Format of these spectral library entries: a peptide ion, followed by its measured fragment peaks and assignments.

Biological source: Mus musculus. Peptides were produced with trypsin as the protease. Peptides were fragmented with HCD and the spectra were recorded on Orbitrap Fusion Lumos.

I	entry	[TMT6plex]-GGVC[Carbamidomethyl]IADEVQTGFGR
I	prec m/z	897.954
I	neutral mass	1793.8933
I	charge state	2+
# Mass  Abundance  Ion
120.081  159  immonium F
133.043  26  immonium C(cam)
158.092  73  y1-NH3
172.108  45
175.119  161  y1
177.102  33
178.203  369
182.309  29
186.153  44
187.071  26  AD internal
188.159  53
212.103  35  QT-H2O internal
215.114  80  y2-NH3
228.134  30  VQ internal
229.118  30  EV internal
230.113  43  QT internal
230.170  408  tag ion
232.140  60  y2
245.077  47  DE internal
246.127  31  C[Carbamidomethyl]I-CO internal
259.197  64  a1
274.122  38  C[Carbamidomethyl]I internal
287.135  28  QTG internal
287.192  125  b1
302.160  28
316.114  26  ADE internal
316.218  67  a2
344.213  228  b2
345.158  31  C[Carbamidomethyl]IA internal
358.702  66
362.182  68  y3-NH3
369.177  31
376.276  95
379.209  37  y3
394.221  30
400.277  26
415.287  287  a3
419.204  48  y4-NH3
436.231  115  y4
443.282  237  b3
460.186  42  C[Carbamidomethyl]IAD internal
471.313  29
491.304  30
512.303  95
516.256  28
520.252  59  y5-NH3
537.278  134  y5
559.322  32
575.317  185  a4
589.230  40
603.312  549  b4
625.386  43
630.303  29
648.311  45  y6-NH3
657.377  38
665.337  85  y6
688.299  38
688.402  163  a5
716.396  291  b5
759.436  32  a6
764.405  332  y7
786.439  29
787.433  251  b6
849.418  36
852.450  44
875.436  94  y8-H2O
888.948  110  parent-H2O 2+
893.447  999  y8
902.460  790  b7
902.528  29
988.542  96
991.448  56  y9-NH3
1003.507  134  a8
1008.473  170  y9
1031.502  752  b8
1059.577  72
1079.511  371  y10
1102.575  84  a9
1130.570  304  b9
1147.599  35
1192.594  174  y11
1230.636  31  a10
1258.629  127  b10
1261.617  26
1335.602  39  y12-NH3
1352.626  339  y12
1359.677  32  b11
1416.696  49  b12
1435.755  37
1451.693  66  y13
1508.713  164  y14
1546.755  29
1565.736  251
1593.758  44
1619.751  109
1622.759  119
1636.772  291
1637.771  601
1639.781  390
1640.779  618
Estimated confidence: 0.99

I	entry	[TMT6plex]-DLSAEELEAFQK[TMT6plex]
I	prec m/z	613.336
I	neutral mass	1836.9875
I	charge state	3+
# Mass  Abundance  Ion
120.081  256  immonium F
165.102  24
173.092  23  AE-CO internal
173.149  12
178.199  75
178.206  43
191.118  48  AF-CO internal
197.128  32
201.087  44  AE internal
215.139  39  EL-CO internal
219.113  17  AF internal
225.123  23  EL-H2O internal
230.170  172  tag ion
241.082  42  EE-H2O internal
243.134  75  EL internal
243.665  26
244.157  37  y2-NH3 2+
248.181  12
252.671  11  y2 2+
259.092  51  EE internal
276.134  20  FQ internal
299.674  30
313.243  10
317.692  16  y3-NH3 2+
330.129  11  AEE internal
331.254  14
345.197  88  b1
373.200  34
376.276  506  y1
430.286  25  a2
437.721  24
438.223  25
458.281  81  b2
477.323  10
486.324  41  y2-H2O
487.308  169  y2-NH3
504.334  432  y2
517.318  17  a3
527.303  62  b3-H2O
545.313  201  b3
588.355  50  a4
598.340  47  b4-H2O
616.350  336  b4
634.376  17  y3-NH3
651.402  327  y3
664.349  14
705.414  17  y4-NH3
717.398  72  a5
722.439  215  y4
745.392  553  b5
758.460  13
830.445  14
833.470  33  y5-H2O
846.440  126  a6
851.481  92  y5
856.424  30  b6-H2O
857.427  35
873.435  11
874.435  999  b6
941.515  11
959.523  24  a7
960.526  27  a7 iso1
969.508  14  b7-H2O
987.518  131  b7
988.521  139  b7 iso1
1088.564  14  a8
1099.552  10
1116.561  71  b8
1117.564  105
1187.597  26  b9
1188.600  45
Estimated confidence: 0.99